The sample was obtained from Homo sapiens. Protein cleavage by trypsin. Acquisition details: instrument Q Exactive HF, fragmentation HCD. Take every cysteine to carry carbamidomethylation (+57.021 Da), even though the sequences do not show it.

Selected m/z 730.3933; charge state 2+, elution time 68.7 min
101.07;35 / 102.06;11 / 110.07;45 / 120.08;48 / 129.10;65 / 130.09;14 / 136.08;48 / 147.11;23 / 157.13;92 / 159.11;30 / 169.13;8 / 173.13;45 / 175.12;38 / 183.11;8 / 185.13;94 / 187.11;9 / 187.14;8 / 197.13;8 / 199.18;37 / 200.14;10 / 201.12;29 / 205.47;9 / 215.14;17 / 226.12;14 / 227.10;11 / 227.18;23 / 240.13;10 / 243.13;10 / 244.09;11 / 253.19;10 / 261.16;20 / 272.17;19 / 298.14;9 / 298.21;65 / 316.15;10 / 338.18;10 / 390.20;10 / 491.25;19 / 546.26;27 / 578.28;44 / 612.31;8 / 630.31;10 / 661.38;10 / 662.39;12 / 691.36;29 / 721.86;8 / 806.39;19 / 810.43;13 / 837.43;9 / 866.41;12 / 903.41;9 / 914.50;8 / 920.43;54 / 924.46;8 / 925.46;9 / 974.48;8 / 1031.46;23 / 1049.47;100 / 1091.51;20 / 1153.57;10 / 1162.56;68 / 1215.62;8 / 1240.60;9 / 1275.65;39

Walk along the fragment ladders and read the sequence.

In neutral form, the 2+ precursor at m/z 730.3933 has a mass of 1458.772 Da.

y series, read from the C-terminus, starting from water plus a proton (19.018):
y1 147.11: +128.09 = K
y2 261.16: +114.05 = N
y3 390.20: +129.04 = E
y4 491.25: +101.05 = T
y5 578.28: +87.03 = S
y6 691.36: +113.08 = L/I
y7 806.39: +115.03 = D
y8 920.43: +114.04 = N
y9 1049.47: +129.04 = E
y10 1162.56: +113.09 = L/I
y11 1275.65: +113.09 = L/I
Going from the last y ion to the whole peptide (MH+): 184.13 = a gap consistent with A + L/I

Stepping through the b ions from the N-terminus, beginning from a proton (1.007):
b2 185.13: +184.12 = a gap consistent with A + L/I
b3 298.21: +113.08 = L/I

From these steps alone: <184.12>LLENDLSTENK. L = Leu or Ile.

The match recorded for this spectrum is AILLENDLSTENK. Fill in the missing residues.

AI weighs 184.121, for the gap of 184.12.
Peptide mass: 1458.757 Da (calculated).

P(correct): 0.90
Interpreted peaks:
ion	m/z
imm E	102.06
y1-H2O	129.10
y1-NH3	130.09
y1	147.11
a2	157.13
LS-CO internal	173.13
LS-H2O internal	183.11
b2	185.13
IL-CO internal	199.18
LS internal	201.12
LE-CO internal	215.14
IL internal	227.18
LE internal	243.13
EN internal	244.09
y2	261.16
DLS-H2O internal	298.14
b3	298.21
DLS internal	316.15
y3	390.20
y4	491.25
y5	578.28
y6	691.36
y7	806.39
y8-NH3	903.41
y8	920.43
y9-H2O	1031.46
y9	1049.47
y10	1162.56
y11	1275.65